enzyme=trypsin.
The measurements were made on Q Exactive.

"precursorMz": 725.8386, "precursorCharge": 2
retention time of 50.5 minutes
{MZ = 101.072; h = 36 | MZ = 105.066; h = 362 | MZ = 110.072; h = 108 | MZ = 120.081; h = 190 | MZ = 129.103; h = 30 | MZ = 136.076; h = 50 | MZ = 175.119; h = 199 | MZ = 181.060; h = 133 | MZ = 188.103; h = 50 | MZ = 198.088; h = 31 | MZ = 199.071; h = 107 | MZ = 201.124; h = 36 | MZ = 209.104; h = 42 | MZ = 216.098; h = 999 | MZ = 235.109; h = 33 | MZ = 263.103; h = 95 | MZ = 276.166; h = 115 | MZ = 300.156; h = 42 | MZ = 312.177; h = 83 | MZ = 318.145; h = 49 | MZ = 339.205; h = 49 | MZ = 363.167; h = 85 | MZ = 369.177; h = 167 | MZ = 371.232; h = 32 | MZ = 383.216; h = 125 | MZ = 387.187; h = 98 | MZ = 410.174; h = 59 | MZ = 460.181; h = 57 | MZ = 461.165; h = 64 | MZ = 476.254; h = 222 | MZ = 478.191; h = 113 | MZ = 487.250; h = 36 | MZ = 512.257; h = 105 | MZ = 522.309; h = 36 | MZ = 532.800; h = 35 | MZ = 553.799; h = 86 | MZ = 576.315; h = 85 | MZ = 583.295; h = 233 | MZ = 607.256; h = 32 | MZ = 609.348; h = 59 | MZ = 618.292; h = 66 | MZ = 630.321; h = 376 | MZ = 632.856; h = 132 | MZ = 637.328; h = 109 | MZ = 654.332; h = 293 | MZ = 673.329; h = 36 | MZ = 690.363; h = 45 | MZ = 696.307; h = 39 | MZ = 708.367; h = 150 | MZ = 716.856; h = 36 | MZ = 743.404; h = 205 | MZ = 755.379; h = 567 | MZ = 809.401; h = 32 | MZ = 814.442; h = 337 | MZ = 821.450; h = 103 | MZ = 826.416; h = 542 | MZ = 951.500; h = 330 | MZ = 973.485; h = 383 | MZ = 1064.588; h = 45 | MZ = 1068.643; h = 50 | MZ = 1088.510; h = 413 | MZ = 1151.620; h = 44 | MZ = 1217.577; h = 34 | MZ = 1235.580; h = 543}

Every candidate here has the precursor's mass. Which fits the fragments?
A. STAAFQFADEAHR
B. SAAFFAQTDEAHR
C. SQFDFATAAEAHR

Option C. For the b and y ions, the match counts are 4 for A, 4 for B and 16 for C.

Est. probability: 99%
Fragment matches:
- 101.072: immonium Q
- 110.072: immonium H
- 120.081: immonium F
- 175.119: y1
- 188.103: a2
- 198.088: b2-H2O
- 199.071: b2-NH3
- 209.104: internal AH
- 216.098: b2
- 235.109: internal FD-CO
- 263.103: internal FD
- 312.177: y2
- 363.167: b3
- 383.216: y3
- 410.174: internal FDF
- 460.181: b4-H2O
- 461.165: b4-NH3
- 478.191: b4
- 487.250: y9^2
- 512.257: y4
- 583.295: y5
- 607.256: b5-H2O
- 618.292: y11^2
- 654.332: y6
- 755.379: y7
- 826.416: y8
- 973.485: y9
- 1088.510: y10
- 1217.577: y11-H2O
- 1235.580: y11